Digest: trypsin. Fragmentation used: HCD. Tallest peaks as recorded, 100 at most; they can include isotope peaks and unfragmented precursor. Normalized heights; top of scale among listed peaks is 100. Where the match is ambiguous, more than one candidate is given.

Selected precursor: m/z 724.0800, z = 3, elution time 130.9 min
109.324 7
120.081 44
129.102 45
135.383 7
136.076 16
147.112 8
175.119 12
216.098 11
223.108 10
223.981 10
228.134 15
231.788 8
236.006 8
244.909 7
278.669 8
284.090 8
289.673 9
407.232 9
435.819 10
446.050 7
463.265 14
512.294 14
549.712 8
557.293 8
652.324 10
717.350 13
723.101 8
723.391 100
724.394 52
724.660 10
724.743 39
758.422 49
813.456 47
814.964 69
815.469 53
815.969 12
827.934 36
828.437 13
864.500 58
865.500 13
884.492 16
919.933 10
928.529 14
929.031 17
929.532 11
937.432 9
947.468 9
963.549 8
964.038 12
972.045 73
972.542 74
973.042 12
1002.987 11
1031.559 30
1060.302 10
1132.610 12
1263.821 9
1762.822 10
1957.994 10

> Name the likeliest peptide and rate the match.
{"AGVSQVLNRLTFASTLSHLR": 0.90}

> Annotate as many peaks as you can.
175.12 [y1], 512.29 [y4], 813.46 [y7], 407.23 [y7^2+], 884.49 [y8], 1031.56 [y9], 1132.61 [y10], 758.42 [y13^2+], 814.96 [y14^2+], 864.50 [y15^2+], 928.53 [y16^2+], 972.05 [y17^2+], 228.13 [b3], 463.27 [b9^2+], 216.10 [SQ internal], 120.08 [immonium F], 815.47 [y14^2+ isotope], 815.97 [y14^2+ 2nd isotope], 929.03 [y16^2+ isotope], 929.53 [y16^2+ 2nd isotope], 972.54 [y17^2+ isotope], 973.04 [y17^2+ 2nd isotope]

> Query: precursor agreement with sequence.
The expected m/z is 724.0746, making the error +7.5 ppm.

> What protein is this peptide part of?
DNA-directed RNA polymerase II subunit RPB2 (POLR2B, P30876), residues 464 to 483.